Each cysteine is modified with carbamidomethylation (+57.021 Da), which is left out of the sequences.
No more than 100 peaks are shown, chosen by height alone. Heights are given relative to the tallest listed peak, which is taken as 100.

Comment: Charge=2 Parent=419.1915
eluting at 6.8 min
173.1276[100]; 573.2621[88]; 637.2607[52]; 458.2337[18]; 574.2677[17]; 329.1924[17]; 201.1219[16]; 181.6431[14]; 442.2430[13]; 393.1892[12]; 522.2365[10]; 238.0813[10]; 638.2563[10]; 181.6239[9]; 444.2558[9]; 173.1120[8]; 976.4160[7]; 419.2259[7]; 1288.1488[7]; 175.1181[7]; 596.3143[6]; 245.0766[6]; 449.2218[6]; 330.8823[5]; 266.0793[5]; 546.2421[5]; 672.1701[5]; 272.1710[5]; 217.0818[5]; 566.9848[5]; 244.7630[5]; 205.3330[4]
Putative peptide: SLDEAM(+15.99)R
Confidence in the match: 0.98
Formula: C32H56N10O14S; Calculated monoisotopic mass: 836.3698 Da; Error: -1.6 ppm; Share of listed intensity explained: 70%; Cleavages seen: 4 of 6; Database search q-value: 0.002; Source protein: Uncharacterized peptidase YFR006W (YFR006W, P43590); Protein positions: 166-172; Precursor neutral mass: 836.368 Da; Residues the ladder does not order: S1-L2, A5-M6
Peak assignments:
y1 +R: 175.1181
y3 +AM(+15.99): 393.1892
y4 +E: 522.2365
y5 +D: 637.2607
b2 +SL: 201.1219
y3-CH4SO: 329.1924
y4-CH4SO: 458.2337
y5-CH4SO: 573.2621
a2: 173.1276
int DE-CO: 217.0818
int DE: 245.0766
y5-CH4SO M+1: 574.2677

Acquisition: The biological source of the sample is Saccharomyces cerevisiae. Recorded for this sample: strain: BY4741; material: isolated vacuoles; genotype: wild type; time: stationary phase. Enzyme used for proteolysis: trypsin. Acquisition: HCD on Orbitrap Eclipse.